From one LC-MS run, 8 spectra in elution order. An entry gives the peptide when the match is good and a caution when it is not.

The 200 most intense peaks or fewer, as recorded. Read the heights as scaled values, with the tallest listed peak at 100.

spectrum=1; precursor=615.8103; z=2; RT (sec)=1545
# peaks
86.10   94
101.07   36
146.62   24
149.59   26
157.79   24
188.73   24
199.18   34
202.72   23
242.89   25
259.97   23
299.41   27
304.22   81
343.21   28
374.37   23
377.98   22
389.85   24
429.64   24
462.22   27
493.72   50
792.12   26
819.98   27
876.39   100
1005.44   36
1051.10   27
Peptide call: ILQAEDM(ox)APAR, 0.60
Peak identities:
86.10 → imm. L/I
101.07 → imm. Q
199.18 → a2
343.21 → y3
493.72 → y9-18^2
876.39 → y8

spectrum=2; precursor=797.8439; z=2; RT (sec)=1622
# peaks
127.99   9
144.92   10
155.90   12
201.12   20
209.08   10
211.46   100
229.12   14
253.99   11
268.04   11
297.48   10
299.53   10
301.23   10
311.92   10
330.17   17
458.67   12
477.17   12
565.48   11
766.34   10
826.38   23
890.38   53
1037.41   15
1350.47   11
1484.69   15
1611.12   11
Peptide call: SLEVEM(ox)PGGM(ox)GDGQR, 0.90
Precursor mass error: -1.9 ppm | Stretches of unproven order: S1-L2, V4-E5, P7-R15
Peak identities:
201.12 → b2
330.17 → b3
826.38 → y9-64
890.38 → y9
1037.41 → y10

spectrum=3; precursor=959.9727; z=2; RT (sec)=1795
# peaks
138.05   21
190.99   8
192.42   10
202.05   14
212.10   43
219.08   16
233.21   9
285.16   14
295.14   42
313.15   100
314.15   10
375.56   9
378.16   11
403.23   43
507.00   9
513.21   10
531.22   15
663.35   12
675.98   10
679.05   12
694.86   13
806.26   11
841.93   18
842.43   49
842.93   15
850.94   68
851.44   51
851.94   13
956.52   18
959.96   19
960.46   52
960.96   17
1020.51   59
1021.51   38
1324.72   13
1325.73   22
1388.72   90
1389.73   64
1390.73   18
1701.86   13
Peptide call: AM(ox)PNTPATVGAGM(ox)TAIAANK, 0.60
Peak identities:
212.10 → PN internal
219.08 → b2
285.16 → VGAG internal
295.14 → PNT-18 internal
313.15 → PNT internal
314.15 → PNT internal+i
403.23 → y4
513.21 → b5-18
531.22 → b5
694.86 → y15^2
841.93 → y18-18^2
842.43 → y18-17^2
842.93 → y18-17^2+i
850.94 → y18^2
851.44 → y18^2+i
851.94 → y18^2+2i
956.52 → y11-64
1020.51 → y11
1021.51 → y11+i
1324.72 → y15-64
1388.72 → y15
1389.73 → y15+i
1390.73 → y15+2i

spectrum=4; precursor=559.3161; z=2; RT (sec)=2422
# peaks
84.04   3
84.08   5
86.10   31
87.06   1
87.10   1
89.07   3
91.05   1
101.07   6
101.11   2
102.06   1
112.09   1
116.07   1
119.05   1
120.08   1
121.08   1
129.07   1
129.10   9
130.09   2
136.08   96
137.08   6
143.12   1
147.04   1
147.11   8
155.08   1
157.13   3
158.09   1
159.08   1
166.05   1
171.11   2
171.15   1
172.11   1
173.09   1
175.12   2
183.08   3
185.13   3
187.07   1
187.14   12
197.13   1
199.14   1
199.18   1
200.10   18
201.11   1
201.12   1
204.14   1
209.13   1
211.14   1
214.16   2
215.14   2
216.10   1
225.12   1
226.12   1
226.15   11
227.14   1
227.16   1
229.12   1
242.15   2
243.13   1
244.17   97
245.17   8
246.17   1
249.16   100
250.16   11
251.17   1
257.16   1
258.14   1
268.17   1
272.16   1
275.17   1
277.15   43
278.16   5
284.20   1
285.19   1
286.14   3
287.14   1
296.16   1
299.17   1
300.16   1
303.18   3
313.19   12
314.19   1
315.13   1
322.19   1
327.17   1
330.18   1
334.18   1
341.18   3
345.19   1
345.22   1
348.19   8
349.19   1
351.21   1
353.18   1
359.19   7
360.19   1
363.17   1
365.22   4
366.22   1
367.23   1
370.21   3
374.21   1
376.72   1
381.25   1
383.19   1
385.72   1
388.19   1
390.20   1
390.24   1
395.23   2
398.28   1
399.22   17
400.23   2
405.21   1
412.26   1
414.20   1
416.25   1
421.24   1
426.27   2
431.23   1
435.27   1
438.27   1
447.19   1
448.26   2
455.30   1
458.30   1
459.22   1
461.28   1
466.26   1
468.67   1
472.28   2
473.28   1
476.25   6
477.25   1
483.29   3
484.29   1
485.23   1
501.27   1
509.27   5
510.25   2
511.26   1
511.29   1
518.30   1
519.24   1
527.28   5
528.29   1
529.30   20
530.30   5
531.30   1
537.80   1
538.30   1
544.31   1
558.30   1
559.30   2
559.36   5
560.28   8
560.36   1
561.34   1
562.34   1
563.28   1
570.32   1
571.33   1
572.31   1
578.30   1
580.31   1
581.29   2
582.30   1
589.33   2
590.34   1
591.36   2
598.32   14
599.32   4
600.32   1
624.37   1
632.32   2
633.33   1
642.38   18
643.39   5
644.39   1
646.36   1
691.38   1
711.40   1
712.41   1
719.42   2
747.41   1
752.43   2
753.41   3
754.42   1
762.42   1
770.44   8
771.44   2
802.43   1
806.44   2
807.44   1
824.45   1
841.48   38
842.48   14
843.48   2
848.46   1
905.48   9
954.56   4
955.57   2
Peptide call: YLAQIGLDPK, 0.99
Precursor mass error: -0.2 ppm | Stretches of unproven order: none
Peak identities:
84.04 → imm. Q-17
84.08 → imm. K-17
86.10 → imm. L/I
87.10 → imm. L/I+i
101.07 → imm. Q
101.11 → imm. K
129.10 → y1-18
130.09 → y1-17
136.08 → imm. Y
137.08 → imm. Y+i
143.12 → IG-28 internal
147.11 → y1
157.13 → LA-28 internal
171.11 → IG internal
172.11 → AQ-28 internal
185.13 → LA internal
200.10 → AQ internal
201.11 → AQ internal+i
201.12 → LD-28 internal
214.16 → QI-28 internal
226.15 → y2-18
227.14 → y2-17
227.16 → y2-18+i
229.12 → LD internal
242.15 → QI internal
244.17 → y2
245.17 → y2+i
246.17 → y2+2i
249.16 → a2
250.16 → a2+i
251.17 → a2+2i
277.15 → b2
278.16 → b2+i
284.20 → IGL internal
286.14 → GLD internal
287.14 → GLD internal+i
299.17 → QIG internal
313.19 → LAQ internal
314.19 → LAQ internal+i
330.18 → b3-18
341.18 → y3-18
348.19 → b3
349.19 → b3+i
359.19 → y3
360.19 → y3+i
370.21 → AQIG internal
376.72 → y7-18^2
383.19 → GLDP internal
385.72 → y7^2
399.22 → IGLD internal
400.23 → IGLD internal+i
412.26 → QIGL internal
421.24 → y8^2
426.27 → LAQI internal
448.26 → a4
459.22 → b4-17
472.28 → y4
473.28 → y4+i
476.25 → b4
477.25 → b4+i
511.29 → y5-18
529.30 → y5
530.30 → y5+i
561.34 → a5
562.34 → a5+i
571.33 → b5-18
572.31 → b5-17
589.33 → b5
590.34 → b5+i
624.37 → y6-18
642.38 → y6
643.39 → y6+i
644.39 → y6+2i
646.36 → b6
752.43 → y7-18
753.41 → y7-17
754.42 → y7-17+i
770.44 → y7
771.44 → y7+i
824.45 → y8-17
841.48 → y8
842.48 → y8+i
843.48 → y8+2i
954.56 → y9
955.57 → y9+i

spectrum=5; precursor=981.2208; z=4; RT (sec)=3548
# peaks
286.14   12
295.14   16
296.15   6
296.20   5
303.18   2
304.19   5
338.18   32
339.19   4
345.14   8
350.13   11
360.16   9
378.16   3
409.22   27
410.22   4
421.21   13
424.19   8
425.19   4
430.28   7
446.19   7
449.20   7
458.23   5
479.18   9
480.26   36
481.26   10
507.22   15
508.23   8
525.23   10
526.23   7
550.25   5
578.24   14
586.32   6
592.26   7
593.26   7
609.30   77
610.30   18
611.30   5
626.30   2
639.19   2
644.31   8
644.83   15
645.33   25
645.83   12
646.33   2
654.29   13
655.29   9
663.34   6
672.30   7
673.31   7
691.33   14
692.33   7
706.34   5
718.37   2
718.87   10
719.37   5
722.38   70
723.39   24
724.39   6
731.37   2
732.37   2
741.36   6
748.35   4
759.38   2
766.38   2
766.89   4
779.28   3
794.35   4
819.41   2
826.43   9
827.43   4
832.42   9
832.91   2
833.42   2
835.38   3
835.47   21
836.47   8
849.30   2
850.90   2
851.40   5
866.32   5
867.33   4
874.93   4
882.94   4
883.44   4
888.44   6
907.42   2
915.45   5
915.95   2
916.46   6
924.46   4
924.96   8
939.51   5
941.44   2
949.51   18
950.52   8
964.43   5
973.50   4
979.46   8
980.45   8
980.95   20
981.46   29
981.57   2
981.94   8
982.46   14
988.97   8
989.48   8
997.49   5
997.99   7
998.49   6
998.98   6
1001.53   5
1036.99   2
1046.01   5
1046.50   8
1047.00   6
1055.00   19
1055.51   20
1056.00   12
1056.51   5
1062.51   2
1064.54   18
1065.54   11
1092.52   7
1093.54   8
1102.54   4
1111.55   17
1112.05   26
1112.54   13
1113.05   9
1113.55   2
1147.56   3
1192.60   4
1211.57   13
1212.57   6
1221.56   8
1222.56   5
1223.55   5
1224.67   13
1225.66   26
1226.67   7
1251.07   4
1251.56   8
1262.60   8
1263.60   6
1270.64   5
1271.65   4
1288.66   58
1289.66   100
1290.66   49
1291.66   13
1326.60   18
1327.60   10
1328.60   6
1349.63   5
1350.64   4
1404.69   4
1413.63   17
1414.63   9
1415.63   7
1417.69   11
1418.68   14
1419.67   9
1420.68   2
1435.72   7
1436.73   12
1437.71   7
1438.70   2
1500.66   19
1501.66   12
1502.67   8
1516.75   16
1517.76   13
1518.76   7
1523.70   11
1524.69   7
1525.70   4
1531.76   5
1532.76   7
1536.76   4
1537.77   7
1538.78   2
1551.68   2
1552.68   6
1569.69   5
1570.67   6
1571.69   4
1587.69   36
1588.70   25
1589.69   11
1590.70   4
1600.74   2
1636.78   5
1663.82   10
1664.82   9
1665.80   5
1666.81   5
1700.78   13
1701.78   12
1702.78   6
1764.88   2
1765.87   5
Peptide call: VEGYEIGSEEKPVVFTTENILSSSDM(ox)DNLIEAAYR, 0.99
Precursor mass error: +0.7 ppm | Stretches of unproven order: V1-G3, E10-K11, P12-V13, T17-E18, Y34-R35
Peak identities:
286.14 → b3
296.20 → PVV internal
338.18 → y2
339.19 → y2+i
345.14 → TEN internal
350.13 → EGY internal
409.22 → y3
410.22 → y3+i
421.21 → a4
446.19 → TTEN internal
449.20 → b4
458.23 → TENI internal
479.18 → EGYE internal
480.26 → y4
481.26 → y4+i
550.25 → a5
578.24 → b5
609.30 → y5
610.30 → y5+i
611.30 → y5+2i
663.34 → a6
691.33 → b6
692.33 → b6+i
722.38 → y6
723.39 → y6+i
724.39 → y6+2i
748.35 → b7
794.35 → y14^2
832.42 → b15^2
832.91 → b15^2+i
833.42 → b15^2+2i
835.38 → b8
835.47 → y7
836.47 → y7+i
850.90 → y15^2
882.94 → b16^2
883.44 → b16^2+i
924.46 → b17-18^2
924.96 → b17-18^2+i
949.51 → y8
950.52 → y8+i
964.43 → b9
988.97 → b18-18^2
989.48 → b18-18^2+i
997.99 → b18^2
998.49 → b18^2+i
998.98 → b18^2+2i
1046.01 → b19-18^2
1046.50 → b19-18^2+i
1047.00 → b19-18^2+2i
1055.00 → b19^2
1055.51 → b19^2+i
1056.00 → b19^2+2i
1056.51 → b19^2+3i
1064.54 → y9
1065.54 → y9+i
1102.54 → b20-18^2
1111.55 → b20^2
1112.05 → b20^2+i
1112.54 → b20^2+2i
1113.05 → b20^2+3i
1211.57 → y10
1212.57 → y10+i
1221.56 → b11
1222.56 → b11+i
1223.55 → b11+2i
1262.60 → y11-64
1263.60 → y11-64+i
1326.60 → y11
1327.60 → y11+i
1328.60 → y11+2i
1349.63 → y12-64
1350.64 → y12-64+i
1413.63 → y12
1414.63 → y12+i
1415.63 → y12+2i
1417.69 → b13
1418.68 → b13+i
1500.66 → y13
1501.66 → y13+i
1502.67 → y13+2i
1516.75 → b14
1517.76 → b14+i
1518.76 → b14+2i
1523.70 → y14-64
1524.69 → y14-64+i
1525.70 → y14-64+2i
1569.69 → y14-18
1570.67 → y14-17
1571.69 → y14-17+i
1587.69 → y14
1588.70 → y14+i
1589.69 → y14+2i
1590.70 → y14+3i
1600.74 → b29^2
1636.78 → y15-64
1663.82 → b15
1664.82 → b15+i
1700.78 → y15
1701.78 → y15+i
1702.78 → y15+2i
1764.88 → b16

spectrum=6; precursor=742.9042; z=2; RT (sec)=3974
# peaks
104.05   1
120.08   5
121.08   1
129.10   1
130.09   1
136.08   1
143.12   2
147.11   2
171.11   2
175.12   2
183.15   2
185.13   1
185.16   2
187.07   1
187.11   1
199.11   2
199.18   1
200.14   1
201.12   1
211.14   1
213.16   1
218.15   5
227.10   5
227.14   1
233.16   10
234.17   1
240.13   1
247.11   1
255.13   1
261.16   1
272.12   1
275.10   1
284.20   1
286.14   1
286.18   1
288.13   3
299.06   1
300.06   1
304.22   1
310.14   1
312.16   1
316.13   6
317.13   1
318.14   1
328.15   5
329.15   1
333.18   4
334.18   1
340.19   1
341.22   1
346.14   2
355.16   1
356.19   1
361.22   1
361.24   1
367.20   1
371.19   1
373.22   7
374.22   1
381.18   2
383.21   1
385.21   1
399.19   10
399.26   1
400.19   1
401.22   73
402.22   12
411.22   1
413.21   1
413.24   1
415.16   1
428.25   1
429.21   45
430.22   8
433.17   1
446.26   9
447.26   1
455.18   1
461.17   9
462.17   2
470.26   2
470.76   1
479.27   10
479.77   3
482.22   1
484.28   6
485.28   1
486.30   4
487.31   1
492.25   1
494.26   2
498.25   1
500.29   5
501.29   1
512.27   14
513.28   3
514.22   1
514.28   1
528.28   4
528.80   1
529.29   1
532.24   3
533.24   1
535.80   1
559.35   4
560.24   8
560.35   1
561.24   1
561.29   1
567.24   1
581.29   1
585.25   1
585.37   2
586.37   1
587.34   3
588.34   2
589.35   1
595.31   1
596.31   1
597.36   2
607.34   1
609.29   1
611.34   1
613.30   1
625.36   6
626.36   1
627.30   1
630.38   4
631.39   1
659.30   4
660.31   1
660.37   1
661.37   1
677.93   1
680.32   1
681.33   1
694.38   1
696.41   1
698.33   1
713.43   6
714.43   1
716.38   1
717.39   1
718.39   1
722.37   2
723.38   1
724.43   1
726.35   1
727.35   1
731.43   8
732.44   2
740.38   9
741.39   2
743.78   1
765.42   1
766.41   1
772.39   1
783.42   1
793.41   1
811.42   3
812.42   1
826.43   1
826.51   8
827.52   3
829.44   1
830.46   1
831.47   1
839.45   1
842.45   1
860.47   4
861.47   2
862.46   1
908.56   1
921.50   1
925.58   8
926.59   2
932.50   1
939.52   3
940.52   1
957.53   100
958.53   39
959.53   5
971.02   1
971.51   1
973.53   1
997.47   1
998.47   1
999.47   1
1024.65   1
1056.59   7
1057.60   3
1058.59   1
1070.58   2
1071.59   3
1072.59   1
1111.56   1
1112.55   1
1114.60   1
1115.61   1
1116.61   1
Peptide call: (pyro)-QGFIVPETAIIDAK, 0.99
Precursor mass error: +1.1 ppm | Stretches of unproven order: Q1-F3
Peak identities:
120.08 → imm. F
121.08 → imm. F+i
129.10 → y1-18
130.09 → y1-17
147.11 → y1
185.13 → AI internal
185.16 → IV-28 internal
187.07 → DA internal
199.11 → PE-28 internal
200.14 → y2-18
201.12 → y2-17
213.16 → IV internal
218.15 → y2
227.10 → PE internal
233.16 → FI-28 internal
234.17 → FI-28 internal+i
261.16 → FI internal
286.18 → TAI internal
288.13 → a3
310.14 → PET-18 internal
316.13 → b3
317.13 → b3+i
328.15 → PET internal
329.15 → PET internal+i
333.18 → y3
334.18 → y3+i
399.19 → PETA internal
399.26 → TAII internal
400.19 → PETA internal+i
401.22 → a4
402.22 → a4+i
413.24 → AIID internal
428.25 → y4-18
429.21 → b4
430.22 → b4+i
446.26 → y4
447.26 → y4+i
470.26 → y9-18^2
470.76 → y9-18^2+i
479.27 → y9^2
479.77 → y9^2+i
500.29 → a5
501.29 → a5+i
512.27 → PETAI internal
513.28 → PETAI internal+i
528.28 → b5
528.80 → y10^2
559.35 → y5
560.35 → y5+i
625.36 → PETAII internal
626.36 → PETAII internal+i
630.38 → y6
631.39 → y6+i
731.43 → y7
732.44 → y7+i
842.45 → y8-18
860.47 → y8
861.47 → y8+i
862.46 → y8+2i
939.52 → y9-18
940.52 → y9-18+i
957.53 → y9
958.53 → y9+i
959.53 → y9+2i
1056.59 → y10
1057.60 → y10+i
Likely interfering peptide: AVLPPGTEIMVGDLLEPETIK (3+, m/z 741.40): b2 171.11, b3 284.20, y3 361.24, y5 587.34, y6 716.38, b8 765.42, y10 1114.60

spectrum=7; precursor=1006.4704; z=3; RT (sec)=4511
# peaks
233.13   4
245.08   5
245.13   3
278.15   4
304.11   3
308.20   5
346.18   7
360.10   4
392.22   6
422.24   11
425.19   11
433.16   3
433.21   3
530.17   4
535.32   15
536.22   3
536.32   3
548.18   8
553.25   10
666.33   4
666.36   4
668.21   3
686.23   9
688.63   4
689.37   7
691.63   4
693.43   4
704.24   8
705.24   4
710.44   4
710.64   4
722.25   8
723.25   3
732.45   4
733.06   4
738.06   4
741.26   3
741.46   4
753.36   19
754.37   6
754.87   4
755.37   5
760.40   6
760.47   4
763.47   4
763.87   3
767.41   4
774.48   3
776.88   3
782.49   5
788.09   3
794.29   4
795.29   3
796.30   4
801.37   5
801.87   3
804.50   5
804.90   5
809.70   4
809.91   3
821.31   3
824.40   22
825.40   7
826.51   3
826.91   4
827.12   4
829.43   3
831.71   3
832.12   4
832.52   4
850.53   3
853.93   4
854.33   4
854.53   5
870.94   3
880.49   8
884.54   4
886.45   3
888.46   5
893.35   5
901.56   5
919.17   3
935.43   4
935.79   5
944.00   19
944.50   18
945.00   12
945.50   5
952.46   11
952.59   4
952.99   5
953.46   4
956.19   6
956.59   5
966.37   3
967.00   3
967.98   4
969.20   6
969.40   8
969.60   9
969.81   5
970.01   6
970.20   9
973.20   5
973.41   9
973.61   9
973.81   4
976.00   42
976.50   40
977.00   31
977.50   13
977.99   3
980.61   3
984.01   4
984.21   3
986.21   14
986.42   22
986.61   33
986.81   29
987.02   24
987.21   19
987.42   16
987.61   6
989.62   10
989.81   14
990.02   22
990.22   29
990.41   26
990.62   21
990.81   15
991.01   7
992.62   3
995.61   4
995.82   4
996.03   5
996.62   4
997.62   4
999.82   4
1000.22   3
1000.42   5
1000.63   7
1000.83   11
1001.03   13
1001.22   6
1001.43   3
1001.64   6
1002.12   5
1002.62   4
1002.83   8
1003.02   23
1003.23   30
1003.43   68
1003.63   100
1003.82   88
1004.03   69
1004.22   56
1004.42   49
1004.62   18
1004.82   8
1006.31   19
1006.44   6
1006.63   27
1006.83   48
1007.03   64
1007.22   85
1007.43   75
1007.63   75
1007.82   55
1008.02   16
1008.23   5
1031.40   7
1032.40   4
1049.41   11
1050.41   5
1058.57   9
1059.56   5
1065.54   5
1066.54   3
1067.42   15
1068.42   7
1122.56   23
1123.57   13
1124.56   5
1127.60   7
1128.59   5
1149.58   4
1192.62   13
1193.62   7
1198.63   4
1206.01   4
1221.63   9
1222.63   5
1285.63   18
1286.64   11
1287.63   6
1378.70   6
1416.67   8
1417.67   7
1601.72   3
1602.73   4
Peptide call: STDEDSSPFTPPINLMYGLQASLQM(ox)MK, 0.95 / STDEDSSPFTPPINLMYGLQASLQMM(ox)K, 0.05
Precursor mass error: +0.9 ppm | Stretches of unproven order: S1-D3, P8-F9, P11-L15, M26-K27
Peak identities, assuming the first:
278.15 → y2
304.11 → b3
425.19 → y3
433.16 → b4
530.17 → b5-18
536.22 → y4-17
548.18 → b5
553.25 → y4
666.33 → y5
689.37 → y6-64
704.24 → b7-18
705.24 → b7-18+i
722.25 → b7
723.25 → b7+i
753.36 → y6
754.37 → y6+i
755.37 → y6+2i
760.40 → y7-64
824.40 → y7
825.40 → y7+i
888.46 → y8-64
935.43 → y8-17
944.00 → y17-64^2
944.50 → y17-64^2+i
945.00 → y17-64^2+2i
945.50 → y17-64^2+3i
952.46 → y8
953.46 → y8+i
966.37 → b9
967.00 → y17-18^2
976.00 → y17^2
976.50 → y17^2+i
977.00 → y17^2+2i
977.50 → y17^2+3i
1049.41 → b10-18
1050.41 → b10-18+i
1058.57 → y10-64
1059.56 → y10-64+i
1065.54 → y9
1066.54 → y9+i
1067.42 → b10
1068.42 → b10+i
1122.56 → y10
1123.57 → y10+i
1221.63 → y11-64
1222.63 → y11-64+i
1285.63 → y11
1286.64 → y11+i
1287.63 → y11+2i
1416.67 → y12
1417.67 → y12+i

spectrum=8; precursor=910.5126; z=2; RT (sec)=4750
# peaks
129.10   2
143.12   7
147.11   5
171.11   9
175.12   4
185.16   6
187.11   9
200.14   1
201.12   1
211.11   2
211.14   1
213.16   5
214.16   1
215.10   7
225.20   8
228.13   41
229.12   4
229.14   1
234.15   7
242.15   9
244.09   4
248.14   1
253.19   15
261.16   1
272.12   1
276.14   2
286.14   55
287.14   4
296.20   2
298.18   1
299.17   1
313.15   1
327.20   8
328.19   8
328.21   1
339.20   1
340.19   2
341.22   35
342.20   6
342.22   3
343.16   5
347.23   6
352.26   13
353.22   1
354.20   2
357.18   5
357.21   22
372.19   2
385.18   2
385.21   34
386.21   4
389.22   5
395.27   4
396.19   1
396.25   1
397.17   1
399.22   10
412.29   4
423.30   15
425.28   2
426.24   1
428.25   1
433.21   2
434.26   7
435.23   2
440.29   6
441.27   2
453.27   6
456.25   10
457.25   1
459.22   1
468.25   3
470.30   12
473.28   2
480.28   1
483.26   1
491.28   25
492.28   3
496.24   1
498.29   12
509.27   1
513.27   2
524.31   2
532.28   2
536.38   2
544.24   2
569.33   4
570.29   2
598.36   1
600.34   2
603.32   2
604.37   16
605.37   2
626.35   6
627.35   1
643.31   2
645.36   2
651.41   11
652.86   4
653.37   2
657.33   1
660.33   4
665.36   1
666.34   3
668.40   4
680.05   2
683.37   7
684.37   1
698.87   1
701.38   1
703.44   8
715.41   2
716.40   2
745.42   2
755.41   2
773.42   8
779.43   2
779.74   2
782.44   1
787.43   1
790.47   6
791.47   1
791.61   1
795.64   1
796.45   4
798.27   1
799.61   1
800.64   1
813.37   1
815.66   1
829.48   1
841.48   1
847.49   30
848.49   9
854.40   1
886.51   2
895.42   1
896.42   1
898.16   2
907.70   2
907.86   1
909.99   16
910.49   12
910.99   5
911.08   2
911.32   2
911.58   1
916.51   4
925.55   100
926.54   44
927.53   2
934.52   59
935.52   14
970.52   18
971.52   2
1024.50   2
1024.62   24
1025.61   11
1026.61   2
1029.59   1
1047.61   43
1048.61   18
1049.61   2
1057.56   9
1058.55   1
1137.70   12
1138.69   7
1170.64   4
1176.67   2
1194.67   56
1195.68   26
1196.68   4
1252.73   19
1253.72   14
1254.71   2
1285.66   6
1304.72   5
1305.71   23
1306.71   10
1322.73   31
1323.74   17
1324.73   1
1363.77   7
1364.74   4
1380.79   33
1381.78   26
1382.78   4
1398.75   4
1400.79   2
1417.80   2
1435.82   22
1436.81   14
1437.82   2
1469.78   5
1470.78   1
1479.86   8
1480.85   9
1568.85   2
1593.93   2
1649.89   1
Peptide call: GLDVLQFLSGSVLGSLSK, 0.99
Precursor mass error: +0.8 ppm | Stretches of unproven order: G1-L2
Peak identities:
129.10 → y1-18
143.12 → a2
147.11 → y1
171.11 → b2
185.16 → VL-28 internal
187.11 → SV internal
201.12 → LS internal
213.16 → VL internal
214.16 → LQ-28 internal
215.10 → DV internal
229.12 → LD internal
234.15 → y2
242.15 → LQ internal
248.14 → QF-28 internal
261.16 → FL internal
276.14 → QF internal
286.14 → b3
287.14 → b3+i
328.19 → LDV internal
341.22 → VLQ internal
342.22 → VLQ internal+i
347.23 → y3
357.21 → a4
385.21 → b4
386.21 → b4+i
389.22 → LQF internal
434.26 → y4
441.27 → LDVL internal
456.25 → DVLQ internal
457.25 → DVLQ internal+i
470.30 → a5
480.28 → b5-18
491.28 → y5
492.28 → y5+i
498.29 → b5
524.31 → y11^2
598.36 → a6
604.37 → y6
605.37 → y6+i
626.35 → b6
627.35 → b6+i
652.86 → y13-18^2
653.37 → y13-18^2+i
703.44 → y7
755.41 → b7-18
773.42 → b7
790.47 → y8
791.47 → y8+i
829.48 → y9-18
847.49 → y9
848.49 → y9+i
886.51 → b8
916.51 → y10-18
934.52 → y10
935.52 → y10+i
1029.59 → y11-18
1047.61 → y11
1048.61 → y11+i
1049.61 → y11+2i
1176.67 → y12-18
1194.67 → y12
1195.68 → y12+i
1196.68 → y12+2i
1304.72 → y13-18
1305.71 → y13-17
1306.71 → y13-17+i
1322.73 → y13
1323.74 → y13+i
1324.73 → y13+2i
1417.80 → y14-18
1435.82 → y14
1436.81 → y14+i
1437.82 → y14+2i

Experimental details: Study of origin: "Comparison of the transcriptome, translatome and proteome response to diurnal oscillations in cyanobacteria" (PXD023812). Biological source: Synechocystis sp. PCC 6803 substr. GT-I. The study asks why oscillating transcription under day-night cycles does not translate into oscillating protein levels in cyanobacteria. Synechocystis sp. PCC 6803 was grown in a turbidostat photobioreactor under an artificial sinusoidal day-night light regime and sampled at five diurnal time points in duplicate. The runs are the shotgun proteomics layer of a transcriptome, translatome and proteome comparison. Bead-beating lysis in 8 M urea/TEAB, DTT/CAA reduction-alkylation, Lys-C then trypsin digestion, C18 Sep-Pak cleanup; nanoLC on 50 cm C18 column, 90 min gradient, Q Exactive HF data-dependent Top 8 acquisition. Experimental condition: strain: PCC 6803 substrain GT-I; material: cells; medium: BG-11; setting: turbidostat photobioreactor, artificial day-night light regime, 7% CO2. The proteins underwent trypsin digestion. MS/MS on Q Exactive HF, fragmentation by HCD.